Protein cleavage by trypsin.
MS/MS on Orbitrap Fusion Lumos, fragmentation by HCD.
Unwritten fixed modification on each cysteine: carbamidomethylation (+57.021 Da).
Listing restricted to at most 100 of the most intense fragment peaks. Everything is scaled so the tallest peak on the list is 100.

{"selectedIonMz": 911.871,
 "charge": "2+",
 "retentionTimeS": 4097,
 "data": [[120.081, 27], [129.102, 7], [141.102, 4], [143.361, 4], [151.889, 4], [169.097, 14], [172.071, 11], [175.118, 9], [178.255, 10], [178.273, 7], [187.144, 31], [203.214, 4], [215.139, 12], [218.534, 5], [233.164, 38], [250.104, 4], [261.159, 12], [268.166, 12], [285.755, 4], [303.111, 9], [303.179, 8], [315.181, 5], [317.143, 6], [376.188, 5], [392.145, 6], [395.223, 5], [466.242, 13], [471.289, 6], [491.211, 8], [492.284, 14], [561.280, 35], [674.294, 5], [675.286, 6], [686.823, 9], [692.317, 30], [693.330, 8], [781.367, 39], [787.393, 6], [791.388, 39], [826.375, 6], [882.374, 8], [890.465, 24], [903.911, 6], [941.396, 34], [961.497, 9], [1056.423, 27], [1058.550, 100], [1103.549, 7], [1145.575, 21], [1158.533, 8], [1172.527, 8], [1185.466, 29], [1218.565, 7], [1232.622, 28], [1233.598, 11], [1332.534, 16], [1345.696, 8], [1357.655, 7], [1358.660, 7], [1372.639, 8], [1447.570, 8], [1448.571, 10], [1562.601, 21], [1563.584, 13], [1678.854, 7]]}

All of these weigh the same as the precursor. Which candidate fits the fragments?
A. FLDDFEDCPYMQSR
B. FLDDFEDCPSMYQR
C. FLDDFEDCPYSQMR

B; FLDDFEDCPSMYQR. Tally of matched b and y ions: 11 for A, 13 for B and 11 for C.

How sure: 99%
Peak labels:
120.081,Imm-F
175.118,y(1)+
233.164,a(2)+
261.159,b(2)+
303.179,y(2)+
376.188,b(3)+
392.145,internal-DFE
466.242,y(3)+
491.211,b(4)+
781.367,y(6)+
941.396,y(7)+
1056.423,y(8)+
1185.466,y(9)+
1332.534,y(10)+
1447.570,y(11)+
1448.571,y(11)+ 13C
1562.601,y(12)+
Apparently also in the isolation window: TITSQWKEEDATLSSPAVVMPTMGR, charge 3, m/z 912.45; its peaks: b(2)+ 215.139, y(5)+ 561.280, y(6)+ 692.317, y(7)+ 791.388, y(8)+ 890.465, y(9)+ 961.497, y(10)+ 1058.550, y(11)+ 1145.575, b(10)+ 1218.565, y(13)+ 1345.696